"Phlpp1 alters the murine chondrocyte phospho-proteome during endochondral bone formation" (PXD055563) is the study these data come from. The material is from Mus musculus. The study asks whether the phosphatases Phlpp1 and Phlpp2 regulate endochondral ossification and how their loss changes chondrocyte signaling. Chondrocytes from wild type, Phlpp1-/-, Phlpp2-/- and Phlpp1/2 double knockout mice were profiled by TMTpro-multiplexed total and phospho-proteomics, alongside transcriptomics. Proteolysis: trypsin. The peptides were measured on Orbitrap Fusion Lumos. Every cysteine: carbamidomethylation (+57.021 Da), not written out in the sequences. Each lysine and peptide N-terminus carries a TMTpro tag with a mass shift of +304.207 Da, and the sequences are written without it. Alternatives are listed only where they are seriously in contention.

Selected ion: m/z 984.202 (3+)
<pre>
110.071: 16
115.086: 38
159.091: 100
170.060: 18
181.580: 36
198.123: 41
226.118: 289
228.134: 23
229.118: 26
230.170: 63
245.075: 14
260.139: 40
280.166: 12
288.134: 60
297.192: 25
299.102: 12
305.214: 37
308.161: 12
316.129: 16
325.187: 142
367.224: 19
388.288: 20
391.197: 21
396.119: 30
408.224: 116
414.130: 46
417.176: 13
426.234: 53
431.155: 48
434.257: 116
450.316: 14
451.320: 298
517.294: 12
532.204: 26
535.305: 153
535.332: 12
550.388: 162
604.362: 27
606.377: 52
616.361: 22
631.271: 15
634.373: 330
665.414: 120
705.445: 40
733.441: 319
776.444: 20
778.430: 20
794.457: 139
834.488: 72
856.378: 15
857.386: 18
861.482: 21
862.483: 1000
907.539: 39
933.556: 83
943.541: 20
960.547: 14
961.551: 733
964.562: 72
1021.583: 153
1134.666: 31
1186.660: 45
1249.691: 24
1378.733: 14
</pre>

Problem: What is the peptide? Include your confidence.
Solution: ETVVEVPQVTWEDIGGLEDVK [almost certain, 99%]

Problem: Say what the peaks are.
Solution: 159.091 imm. W | 198.123 int(PQ-CO) | 226.118 int(PQ) | 228.134 int(QV) | 229.118 int(VE) | 245.075 int(ED) | 260.139 int(TW-CO) | 288.134 int(TW) | 305.214 cleaved tag | 316.129 int(WE) | 325.187 int(VPQ) | 417.176 int(TWE) | 426.234 int(PQVT) | 431.155 int(WED) | 434.257 b1 | 451.320 y1 | 517.294 b2-H2O | 532.204 int(TWED) | 535.305 b2 | 550.388 y2 | 606.377 a3 | 616.361 b3-H2O | 634.373 b3 | 665.414 y3 | 705.445 a4 | 733.441 b4 | 776.444 y4-H2O | 794.457 y4 | 834.488 a5 | 862.483 b5 | 907.539 y5 | 933.556 a6 | 943.541 b6-H2O | 961.551 b6 | 964.562 y6 | 1021.583 y7 | 1134.666 y8 | 1186.660 b8 | 1249.691 y9 | 1378.733 y10

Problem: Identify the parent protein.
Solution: Transitional endoplasmic reticulum ATPase (Vcp, Q01853), residues 466 to 486.

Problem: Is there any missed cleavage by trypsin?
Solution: Zero missed sites.

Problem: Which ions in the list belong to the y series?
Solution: y1, y2, y3, y4, y5, y6, y7, y8, y9 and y10.